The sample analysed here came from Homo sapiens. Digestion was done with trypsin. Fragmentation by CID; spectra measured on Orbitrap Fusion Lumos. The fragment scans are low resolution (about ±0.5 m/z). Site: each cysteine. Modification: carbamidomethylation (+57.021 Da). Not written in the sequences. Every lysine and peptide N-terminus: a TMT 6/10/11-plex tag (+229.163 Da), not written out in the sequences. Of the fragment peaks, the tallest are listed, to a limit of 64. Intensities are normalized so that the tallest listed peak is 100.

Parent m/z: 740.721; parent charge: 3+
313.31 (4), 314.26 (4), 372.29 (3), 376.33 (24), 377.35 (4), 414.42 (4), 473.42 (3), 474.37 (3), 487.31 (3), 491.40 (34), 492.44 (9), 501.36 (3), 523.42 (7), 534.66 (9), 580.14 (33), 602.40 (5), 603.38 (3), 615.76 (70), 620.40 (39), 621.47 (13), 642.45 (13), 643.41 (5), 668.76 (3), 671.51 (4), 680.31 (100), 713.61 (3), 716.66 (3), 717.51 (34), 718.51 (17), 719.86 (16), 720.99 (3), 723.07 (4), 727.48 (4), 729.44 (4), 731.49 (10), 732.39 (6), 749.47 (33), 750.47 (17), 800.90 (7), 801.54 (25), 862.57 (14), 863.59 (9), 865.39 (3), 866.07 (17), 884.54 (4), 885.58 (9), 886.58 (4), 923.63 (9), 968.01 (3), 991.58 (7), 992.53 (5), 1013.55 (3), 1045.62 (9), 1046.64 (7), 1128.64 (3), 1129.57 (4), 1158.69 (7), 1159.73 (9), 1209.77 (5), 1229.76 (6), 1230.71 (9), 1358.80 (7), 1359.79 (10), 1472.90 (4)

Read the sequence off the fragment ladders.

The precursor ion (m/z 740.721, charge 3+) has a neutral mass of 2219.141 Da.

Series: y; read from: C-terminus; start: water plus a proton (19.018):
y1 376.33: +357.31 = K(+229.16)
y2 491.40: +115.07 = D
y3 620.40: +129.00 = E
y4 749.47: +129.07 = E
y5 862.57: +113.10 = L/I
y6 991.58: +129.01 = E
Delta mass, final y ion to intact peptide (MH+): 1228.57 = a gap (residues unknown)

b series, N-terminal end first, starting from the mass of a proton (1.007):
b2 414.42: +413.41 = maybe A + L/I, or P + S, after taking off the terminal +229.16; order not shown
b3 501.36: +86.94 = S
b5 717.51: +216.15 = maybe D + T, or E + S; order not shown
b7 885.58: +168.07 = maybe A + P; order not shown
b8 1045.62: +160.04 = C(+57.02)
b9 1158.69: +113.07 = L/I
b10 1229.76: +71.07 = A
b11 1358.80: +129.04 = E

Putting the steps together: (413.41 Da)S(216.15 Da)(168.07 Da)CLAELEEDK. This is not a full sequence. L stands for leucine or isoleucine, which have the same mass.

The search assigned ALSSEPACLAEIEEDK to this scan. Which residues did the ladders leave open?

Gap 413.41 -> [TMT6plex]-AL (413.284)
Gap 216.15 -> SE (216.075)
Gap 168.07 -> PA (168.090)
Whole peptide: calculated 2219.140 Da, measured 2219.141.

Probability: 99%
Fragment annotation:
| m/z | ion |
|---|---|
| 376.33 | y1 |
| 377.35 | y1 M+1 |
| 414.42 | b2 |
| 491.40 | y2 |
| 492.44 | y2 M+1 |
| 501.36 | b3 |
| 523.42 | b8^2+ |
| 580.14 | b9^2+ |
| 602.40 | y3-H2O |
| 615.76 | b10^2+ |
| 620.40 | y3 |
| 621.47 | y3 M+1 |
| 680.31 | b11^2+ |
| 717.51 | b5 |
| 718.51 | b5 M+1 |
| 727.48 | b12-H2O^2+ |
| 731.49 | y4-H2O |
| 732.39 | y4-H2O M+1 |
| 749.47 | y4 |
| 750.47 | y4 M+1 |
| 800.90 | b13^2+ |
| 862.57 | y5 |
| 863.59 | y5 M+1 |
| 885.58 | b7 |
| 886.58 | b7 M+1 |
| 991.58 | y6 |
| 992.53 | y6 M+1 |
| 1045.62 | b8 |
| 1046.64 | b8 M+1 |
| 1158.69 | b9 |
| 1229.76 | b10 |
| 1358.80 | b11 |